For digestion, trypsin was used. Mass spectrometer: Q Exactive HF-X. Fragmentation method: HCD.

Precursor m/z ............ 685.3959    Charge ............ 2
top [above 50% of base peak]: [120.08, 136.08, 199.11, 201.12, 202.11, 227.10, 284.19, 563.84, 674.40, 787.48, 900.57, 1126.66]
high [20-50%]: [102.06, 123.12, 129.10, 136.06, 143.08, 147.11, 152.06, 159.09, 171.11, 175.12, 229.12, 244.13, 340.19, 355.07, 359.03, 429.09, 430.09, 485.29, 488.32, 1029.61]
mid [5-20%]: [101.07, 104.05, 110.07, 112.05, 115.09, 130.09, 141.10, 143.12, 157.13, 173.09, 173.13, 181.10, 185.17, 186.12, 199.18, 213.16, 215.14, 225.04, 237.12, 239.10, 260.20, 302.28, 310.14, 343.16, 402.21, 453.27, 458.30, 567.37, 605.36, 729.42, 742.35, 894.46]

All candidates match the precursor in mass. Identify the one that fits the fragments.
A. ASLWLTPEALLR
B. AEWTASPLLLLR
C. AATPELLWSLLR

AATPELLWSLLR, candidate C. Totals of matched b and y ions: 1 for A, 1 for B and 10 for C.

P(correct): 99%
Peak identities:
mz,ion
1126.66,y9
674.40,y5
787.48,y6
900.57,y7
563.84,y9²⁺
175.12,y1
340.19,int PEL
1029.61,y8
143.08,b2
244.13,b3
488.32,y4
102.06,imm. E
159.09,imm. W
605.36,y10-H2O²⁺
115.09,a2
453.27,int PELL